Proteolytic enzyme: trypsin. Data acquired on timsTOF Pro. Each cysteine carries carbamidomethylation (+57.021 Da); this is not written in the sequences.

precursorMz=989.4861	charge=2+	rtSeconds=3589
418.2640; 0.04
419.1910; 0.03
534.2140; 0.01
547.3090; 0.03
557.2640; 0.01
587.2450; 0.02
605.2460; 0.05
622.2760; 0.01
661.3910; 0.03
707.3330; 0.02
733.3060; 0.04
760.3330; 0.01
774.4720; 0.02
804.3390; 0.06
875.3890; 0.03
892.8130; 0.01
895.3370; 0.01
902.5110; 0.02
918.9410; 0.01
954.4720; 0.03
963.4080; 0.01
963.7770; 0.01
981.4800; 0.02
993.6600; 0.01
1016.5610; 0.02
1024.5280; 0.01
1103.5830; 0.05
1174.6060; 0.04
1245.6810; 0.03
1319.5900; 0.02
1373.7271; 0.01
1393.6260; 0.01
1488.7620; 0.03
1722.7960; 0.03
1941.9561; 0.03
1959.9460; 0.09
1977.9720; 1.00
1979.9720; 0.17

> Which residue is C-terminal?
Residue: lysine (K).

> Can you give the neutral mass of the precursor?
It is 1976.958 Da, since (m/z − 1.00728) × 2 gives that value.

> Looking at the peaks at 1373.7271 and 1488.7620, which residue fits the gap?
Subtraction gives 115.0349, which matches the residue mass of aspartate (D) (115.0269).

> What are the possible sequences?
APSYADQAASNELLETGIK
Match confidence: 99%

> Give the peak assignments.
418.2640 y4
419.1910 b4
534.2140 internal PSYAD
547.3090 y5
587.2450 b6-H2O
605.2460 b6
733.3060 b7
804.3390 b8
875.3890 b9
902.5110 y8
1016.5610 y9
1103.5830 y10
1245.6810 y12
1373.7271 y13
1488.7620 y14
1977.9720 precursor

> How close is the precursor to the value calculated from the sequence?
The theoretical m/z is 989.4918, which gives an error of -5.8 ppm.